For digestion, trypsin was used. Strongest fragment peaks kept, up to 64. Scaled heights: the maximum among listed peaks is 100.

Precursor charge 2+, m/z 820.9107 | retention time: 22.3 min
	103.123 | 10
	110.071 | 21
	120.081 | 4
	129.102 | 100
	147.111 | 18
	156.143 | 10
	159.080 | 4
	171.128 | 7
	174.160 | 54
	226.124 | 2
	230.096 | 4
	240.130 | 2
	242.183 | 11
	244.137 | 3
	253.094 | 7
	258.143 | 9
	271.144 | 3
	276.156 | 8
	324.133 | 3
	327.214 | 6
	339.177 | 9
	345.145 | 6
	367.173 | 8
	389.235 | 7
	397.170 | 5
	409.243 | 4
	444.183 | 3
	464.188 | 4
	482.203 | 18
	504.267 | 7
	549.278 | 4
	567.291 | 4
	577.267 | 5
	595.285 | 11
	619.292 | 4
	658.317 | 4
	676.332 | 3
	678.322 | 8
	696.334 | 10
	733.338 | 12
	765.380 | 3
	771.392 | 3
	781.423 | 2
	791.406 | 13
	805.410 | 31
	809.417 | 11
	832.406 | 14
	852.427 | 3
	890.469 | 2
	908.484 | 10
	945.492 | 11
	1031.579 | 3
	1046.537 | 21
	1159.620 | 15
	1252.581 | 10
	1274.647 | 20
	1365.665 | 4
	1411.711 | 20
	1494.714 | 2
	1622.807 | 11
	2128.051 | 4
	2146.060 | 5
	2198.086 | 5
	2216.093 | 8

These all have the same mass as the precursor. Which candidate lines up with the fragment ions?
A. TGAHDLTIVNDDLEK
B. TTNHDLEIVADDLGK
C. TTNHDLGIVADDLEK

A
Matched fragment ions of the b and y series: 21 for A, 2 for B and 9 for C.

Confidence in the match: firm, 99%
Fragment matches: immonium H = 110.071; y1-H2O = 129.102; y1 = 147.111; internal HD = 253.094; y2-H2O = 258.143; y2 = 276.156; internal AHD = 324.133; a4 = 339.177; b4 = 367.173; y3 = 389.235; b5-H2O = 464.188; b5 = 482.203; y4 = 504.267; a6 = 567.291; b6-H2O = 577.267; b6 = 595.285; y5 = 619.292; b7-H2O = 678.322; b7 = 696.334; y6 = 733.338; a8 = 781.423; b8-H2O = 791.406; b8 = 809.417; y7 = 832.406; b9-H2O = 890.469; b9 = 908.484; y8 = 945.492; y9 = 1046.537; y10 = 1159.620; b12 = 1252.581; y11 = 1274.647; b13 = 1365.665; y12 = 1411.711; b14 = 1494.714